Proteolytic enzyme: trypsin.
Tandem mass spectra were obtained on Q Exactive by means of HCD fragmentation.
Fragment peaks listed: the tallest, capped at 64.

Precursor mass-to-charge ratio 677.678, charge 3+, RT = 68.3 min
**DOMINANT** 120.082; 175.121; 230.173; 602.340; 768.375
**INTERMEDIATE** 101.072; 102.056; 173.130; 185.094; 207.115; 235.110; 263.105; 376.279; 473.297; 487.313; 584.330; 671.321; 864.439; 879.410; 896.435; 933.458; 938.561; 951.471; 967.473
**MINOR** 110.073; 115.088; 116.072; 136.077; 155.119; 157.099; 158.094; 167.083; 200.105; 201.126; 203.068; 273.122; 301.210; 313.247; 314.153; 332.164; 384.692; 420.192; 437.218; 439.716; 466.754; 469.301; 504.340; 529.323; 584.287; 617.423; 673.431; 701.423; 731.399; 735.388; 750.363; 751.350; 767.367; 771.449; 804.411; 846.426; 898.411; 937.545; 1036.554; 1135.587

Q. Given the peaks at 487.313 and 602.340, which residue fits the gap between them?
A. It works out to 115.027, which fits aspartate (D) (residue mass 115.027).

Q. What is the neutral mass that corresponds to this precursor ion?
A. 2030.012 Da, found by subtracting 1.00728 from the m/z and multiplying the difference by 3.

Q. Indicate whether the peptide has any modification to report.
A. Yes: a TMT 6/10/11-plex tag on K2.

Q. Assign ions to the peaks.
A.
ion	m/z
y1	175.121
y3	437.218
y4	584.287
y5	671.321
y6	768.375
y6^2	384.692
y7	896.435
y8	967.473
b2	487.313
b3	602.340
b5	864.439
b6	951.471
b8	1135.587
y1-NH3	158.094
y2-NH3	273.122
y3-NH3	420.192
y6-H2O	750.363
y6-NH3	751.350
y7-NH3	879.410
y7-H2O^2	439.716
b2-H2O	469.301
b3-H2O	584.330
b4-H2O	731.399
b5-H2O	846.426
b6-H2O	933.458
a1	102.056
internal PS-CO	157.099
internal PS-H2O	167.083
internal SL-CO	173.130
internal PS	185.094
internal AQ	200.105
internal SL	201.126
internal DS	203.068
internal SF-CO	207.115
internal SF	235.110
internal DF	263.105
internal PSF-H2O	314.153
internal PSF	332.164
internal K(+229.16)D	473.297
immonium Q	101.072
immonium F	120.082
cleaved tag	230.173

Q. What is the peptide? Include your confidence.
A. EK(+229.16)DFDSLAQPSFFDR
Probability: 0.99